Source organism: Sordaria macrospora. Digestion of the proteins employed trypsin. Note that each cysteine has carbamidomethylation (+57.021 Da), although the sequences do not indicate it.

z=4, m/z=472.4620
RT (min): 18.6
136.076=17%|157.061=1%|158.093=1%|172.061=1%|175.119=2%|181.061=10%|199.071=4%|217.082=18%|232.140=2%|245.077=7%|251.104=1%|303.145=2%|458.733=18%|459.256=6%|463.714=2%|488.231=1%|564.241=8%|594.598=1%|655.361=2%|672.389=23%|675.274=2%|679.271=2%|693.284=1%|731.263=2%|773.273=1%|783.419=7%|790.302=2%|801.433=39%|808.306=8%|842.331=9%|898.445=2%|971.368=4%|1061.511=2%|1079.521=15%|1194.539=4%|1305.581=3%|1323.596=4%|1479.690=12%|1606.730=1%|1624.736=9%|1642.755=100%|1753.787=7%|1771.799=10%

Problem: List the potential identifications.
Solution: DEYREDYDEGRGGLGR
Probability: 99%

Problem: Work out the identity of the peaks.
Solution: 136.076 immonium Y, 158.093 y1-NH3, 175.119 y1, 217.082 a2, 232.140 y2, 245.077 b2, 458.733 y9 2+, 564.241 b4, 655.361 y7-NH3, 672.389 y7, 675.274 b5-H2O, 693.284 b5, 783.419 y8-H2O, 790.302 b6-H2O, 801.433 y8, 808.306 b6, 898.445 y9-H2O, 971.368 b7, 1061.511 y10-H2O, 1079.521 y10, 1194.539 y11, 1305.581 y12-H2O, 1323.596 y12, 1479.690 y13, 1624.736 y14-H2O, 1642.755 y14, 1753.787 y15-H2O, 1771.799 y15

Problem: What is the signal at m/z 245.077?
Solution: The ion b2 gives the peak at m/z 245.077; it corresponds to the first 2 residues (DE), charge 1+.

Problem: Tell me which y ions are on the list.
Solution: y1, y2, y7, y8, y9, y10, y11, y12, y13, y14 and y15.

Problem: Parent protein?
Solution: Nuclear cap-binding protein subunit 2 (SMACR_05283, A0A8S8ZN74), residues 153 to 168.

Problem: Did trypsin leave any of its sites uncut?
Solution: Cleavage was missed after R4 and R11, for a total of 2.